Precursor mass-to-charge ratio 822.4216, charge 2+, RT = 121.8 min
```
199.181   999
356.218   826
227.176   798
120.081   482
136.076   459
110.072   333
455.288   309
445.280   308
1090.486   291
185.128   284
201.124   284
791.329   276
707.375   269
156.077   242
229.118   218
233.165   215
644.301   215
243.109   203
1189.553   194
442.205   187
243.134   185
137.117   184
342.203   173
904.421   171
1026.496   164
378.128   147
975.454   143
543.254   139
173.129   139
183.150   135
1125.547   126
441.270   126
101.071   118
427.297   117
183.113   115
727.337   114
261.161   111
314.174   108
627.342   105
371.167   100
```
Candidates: {"IIEVVDAIM[Oxidation]TTAQSH": "99%"}
Elemental formula: C70H118N18O25S
Calculated monoisotopic mass: 1642.8236 Da
Matched intensity: 71%
Bonds covered: 13 of 14
From protein: ATP-dependent 6-phosphofructokinase, platelet type (PFKP, Q01813)
Protein positions: 194-208
Organism: Homo sapiens
Residues whose order the peaks leave open: none
Annotated peaks:
* 156.077 = y1
* 243.109 = y2
* 371.167 = y3
* 442.205 = y4
* 543.254 = y5
* 644.301 = y6
* 791.329 = y7
* 904.421 = y8
* 975.454 = y9
* 1090.486 = y10
* 1189.553 = y11
* 227.176 = b2
* 356.218 = b3
* 455.288 = b4
* 727.337 = y7-CH4SO
* 1125.547 = y11-CH4SO
* 199.181 = a2
* 185.128 = internal-AI
* 201.124 = internal-EV-CO
* 229.118 = internal-EV
* 243.134 = internal-IE
* 314.174 = internal-VVD
* 342.203 = internal-IEV
* 441.270 = internal-IEVV
* 101.071 = Imm-Q
* 110.072 = Imm-H

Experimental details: The origin of the sample is Homo sapiens. The sample: material: formalin-fixed paraffin-embedded tumor tissue; clinical group: diffuse large B-cell lymphoma; mixed: patient tumor and super-SILAC cell line standard; extract: tryptic peptides, strong anion exchange fractionation. Fragmentation mode: HCD.